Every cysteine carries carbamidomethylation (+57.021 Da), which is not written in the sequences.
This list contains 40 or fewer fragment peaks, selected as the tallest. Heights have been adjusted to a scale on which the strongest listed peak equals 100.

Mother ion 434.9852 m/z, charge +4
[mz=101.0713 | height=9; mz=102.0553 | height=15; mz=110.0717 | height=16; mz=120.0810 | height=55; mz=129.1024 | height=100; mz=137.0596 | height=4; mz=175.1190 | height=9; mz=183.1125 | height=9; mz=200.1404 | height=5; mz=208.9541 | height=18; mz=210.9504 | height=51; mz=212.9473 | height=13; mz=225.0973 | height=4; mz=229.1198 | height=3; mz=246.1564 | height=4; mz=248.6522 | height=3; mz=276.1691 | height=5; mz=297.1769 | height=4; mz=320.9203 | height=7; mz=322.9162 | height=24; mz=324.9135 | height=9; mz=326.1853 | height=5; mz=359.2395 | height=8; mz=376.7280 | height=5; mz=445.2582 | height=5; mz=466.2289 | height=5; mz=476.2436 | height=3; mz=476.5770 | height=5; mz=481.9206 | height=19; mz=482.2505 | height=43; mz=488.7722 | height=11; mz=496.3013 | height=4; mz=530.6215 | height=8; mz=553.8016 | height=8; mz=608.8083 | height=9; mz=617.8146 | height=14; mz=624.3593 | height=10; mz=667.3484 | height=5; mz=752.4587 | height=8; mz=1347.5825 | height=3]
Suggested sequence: FKQVEESHKQHLAR (0.99)
Chemical formula: C76H121N25O22 | Explained intensity: 39% | Cleavages seen: 12 of 13 | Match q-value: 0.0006 | Protein: Noelin (Olfm1, O88998) | Residues: 136-149 | Protein's organism: Mus musculus
Annotation: 120.0810: immonium F, 110.0717: immonium H, 102.0553: immonium E, 617.8146: y10²⁺, 488.7722: y8²⁺, 624.3593: y5, 608.8083: y10-H2O²⁺, 101.0713: immonium Q, 175.1190: y1, 359.2395: y3, 530.6215: y13³⁺, 752.4587: y6, 376.7280: y6²⁺, 326.1853: y8³⁺, 445.2582: y7²⁺, 276.1691: b2, 667.3484: y11²⁺, 297.1769: y7³⁺, 246.1564: y2, 496.3013: y4, 248.6522: y4²⁺

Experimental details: Sample species: Mus musculus. Sample conditions: material: cerebrospinal fluid; time: adult. Digestion: trypsin. MS/MS on Q Exactive, fragmentation by HCD.